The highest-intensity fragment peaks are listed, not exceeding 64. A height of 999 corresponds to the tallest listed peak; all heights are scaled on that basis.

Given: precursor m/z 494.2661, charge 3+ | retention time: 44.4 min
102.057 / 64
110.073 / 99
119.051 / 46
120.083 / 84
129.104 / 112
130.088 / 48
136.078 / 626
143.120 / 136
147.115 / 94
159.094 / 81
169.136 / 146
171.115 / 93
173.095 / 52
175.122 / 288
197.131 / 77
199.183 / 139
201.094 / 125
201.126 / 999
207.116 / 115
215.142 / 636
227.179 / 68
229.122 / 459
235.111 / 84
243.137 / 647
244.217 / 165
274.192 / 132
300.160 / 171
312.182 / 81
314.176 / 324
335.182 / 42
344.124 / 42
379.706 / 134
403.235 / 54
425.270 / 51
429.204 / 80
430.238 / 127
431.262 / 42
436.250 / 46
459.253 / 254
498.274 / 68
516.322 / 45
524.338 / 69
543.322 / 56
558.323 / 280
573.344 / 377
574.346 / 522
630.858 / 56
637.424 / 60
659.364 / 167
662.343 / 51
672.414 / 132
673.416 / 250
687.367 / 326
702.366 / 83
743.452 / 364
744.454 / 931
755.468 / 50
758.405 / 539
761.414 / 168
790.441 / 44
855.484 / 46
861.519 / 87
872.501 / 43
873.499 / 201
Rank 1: YGGNDISHLVHLR 90%
Molecular formula: C65H101N21O19
Precursor mass error: +12.3 ppm
Intensity explained: 13%
Bonds covered: 7 of 12
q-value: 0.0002
Matched peaks:
110.073: H immonium
136.078: Y immonium
175.122: y1+
425.270: y3+
431.262: y7++
524.338: y4+
630.858: y11++
637.424: y5+
659.364: y12++
861.519: y7+
Likely also present: LEAVGLEVR [z=2] - b2+ 243.137, y2+ 274.192, b3+ 314.176, y3+ 403.235, y4+ 516.322, y5+ 573.344, y6+ 672.414, y7+ 743.452, y8+ 872.501

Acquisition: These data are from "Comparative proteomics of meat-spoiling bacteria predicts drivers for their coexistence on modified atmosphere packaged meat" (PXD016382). The sample was digested using trypsin. Acquisition details: instrument Q Exactive HF-X, fragmentation HCD.